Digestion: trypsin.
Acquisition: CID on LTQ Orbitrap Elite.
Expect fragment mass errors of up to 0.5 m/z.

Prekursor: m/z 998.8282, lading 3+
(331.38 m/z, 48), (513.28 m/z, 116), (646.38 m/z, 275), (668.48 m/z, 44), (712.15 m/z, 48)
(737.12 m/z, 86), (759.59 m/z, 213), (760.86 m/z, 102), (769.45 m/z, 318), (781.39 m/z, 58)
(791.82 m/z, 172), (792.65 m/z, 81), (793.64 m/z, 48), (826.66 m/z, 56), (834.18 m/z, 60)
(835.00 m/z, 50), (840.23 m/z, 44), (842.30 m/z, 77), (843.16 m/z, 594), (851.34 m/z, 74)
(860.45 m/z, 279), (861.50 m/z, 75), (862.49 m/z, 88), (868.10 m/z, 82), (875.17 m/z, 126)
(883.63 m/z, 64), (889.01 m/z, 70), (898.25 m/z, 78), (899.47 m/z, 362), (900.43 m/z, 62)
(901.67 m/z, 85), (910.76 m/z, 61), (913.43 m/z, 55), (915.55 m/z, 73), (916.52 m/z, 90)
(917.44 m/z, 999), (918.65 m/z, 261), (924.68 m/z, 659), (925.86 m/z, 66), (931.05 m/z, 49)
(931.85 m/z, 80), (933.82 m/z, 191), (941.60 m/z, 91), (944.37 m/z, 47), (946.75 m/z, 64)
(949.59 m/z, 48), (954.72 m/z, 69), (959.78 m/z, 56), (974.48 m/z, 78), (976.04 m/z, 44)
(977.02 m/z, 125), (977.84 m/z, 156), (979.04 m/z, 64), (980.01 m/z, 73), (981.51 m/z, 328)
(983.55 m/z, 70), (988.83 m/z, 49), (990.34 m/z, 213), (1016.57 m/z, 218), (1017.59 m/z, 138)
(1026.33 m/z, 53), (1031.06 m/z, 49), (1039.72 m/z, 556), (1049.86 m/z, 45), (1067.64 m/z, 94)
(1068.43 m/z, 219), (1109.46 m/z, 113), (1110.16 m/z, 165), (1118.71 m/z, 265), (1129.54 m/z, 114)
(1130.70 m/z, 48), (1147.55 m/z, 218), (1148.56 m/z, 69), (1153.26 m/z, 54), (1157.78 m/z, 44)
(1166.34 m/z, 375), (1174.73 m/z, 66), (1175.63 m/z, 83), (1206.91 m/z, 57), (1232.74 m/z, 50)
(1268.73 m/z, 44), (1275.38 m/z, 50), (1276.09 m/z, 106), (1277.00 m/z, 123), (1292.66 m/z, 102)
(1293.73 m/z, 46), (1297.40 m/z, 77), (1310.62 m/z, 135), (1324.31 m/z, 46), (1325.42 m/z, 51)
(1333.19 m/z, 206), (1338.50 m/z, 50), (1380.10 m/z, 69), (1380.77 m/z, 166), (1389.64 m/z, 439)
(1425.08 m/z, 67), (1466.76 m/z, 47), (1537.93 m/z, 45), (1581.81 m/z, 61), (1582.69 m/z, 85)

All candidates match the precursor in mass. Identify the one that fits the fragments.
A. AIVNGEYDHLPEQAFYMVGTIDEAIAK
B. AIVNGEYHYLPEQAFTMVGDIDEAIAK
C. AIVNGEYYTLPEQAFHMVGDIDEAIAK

AIVNGEYDHLPEQAFYMVGTIDEAIAK, choice A. b and y ions matched: 25 for A, 13 for B and 12 for C.

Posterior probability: 0.99
Marked peaks: y5-H2O 513.28, y6 646.38, b14-NH3++ or b14-H2O++ 760.86, b14++ 769.45, b15++ 843.16, y8 860.45, y8 isotope 861.50, b8 862.49, y9-H2O 899.47, y9 917.44, b16++ 924.68, y10 1016.57, y10 isotope 1017.59, b18++ 1039.72, b19++ 1068.43, b20-H2O++ 1109.46, b20++ 1118.71, y11-H2O 1129.54, y11-H2O isotope 1130.70, y11 1147.55, y11 isotope 1148.56, b21-H2O++ 1166.34, b22++ 1232.74, y12-H2O 1292.66, y12 1310.62, b25++ 1389.64, b13 1466.76